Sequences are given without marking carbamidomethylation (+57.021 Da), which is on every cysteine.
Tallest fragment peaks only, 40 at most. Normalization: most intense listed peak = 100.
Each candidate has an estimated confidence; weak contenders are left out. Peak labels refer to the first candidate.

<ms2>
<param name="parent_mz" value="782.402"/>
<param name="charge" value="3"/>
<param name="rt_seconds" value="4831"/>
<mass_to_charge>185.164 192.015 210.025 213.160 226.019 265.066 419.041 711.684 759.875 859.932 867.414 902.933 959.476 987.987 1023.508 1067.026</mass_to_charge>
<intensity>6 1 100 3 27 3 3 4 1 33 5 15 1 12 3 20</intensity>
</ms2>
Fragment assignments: y12^2 (759.875), y14^2 (867.414), y15^2 (902.933), y16^2 (959.476), y17^2 (987.987), y18^2 (1023.508), y19^2 (1067.026), y19^3 (711.684), b2 (213.160), a2 (185.164)
Candidate sequences:
1. VLSAGIATNPNHRPQQDELER: 0.90
Monoisotopic mass: 2344.1884 Da
Cleavages seen: 7 of 20
Taxon: Pseudomonas putida
Residues whose order the peaks leave open: V1-L2, T8-N9, P10-R21

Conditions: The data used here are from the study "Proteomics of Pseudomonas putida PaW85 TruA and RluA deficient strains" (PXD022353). The specimen is from Pseudomonas putida KT2440. Sample details: strain: PaW85 (KT2440 isogenic); material: whole cells; genotype: wild type; medium: M9 glucose + casamino acids; time: mid-log phase. Enzyme used for proteolysis: trypsin. The instrument was LTQ Orbitrap XL.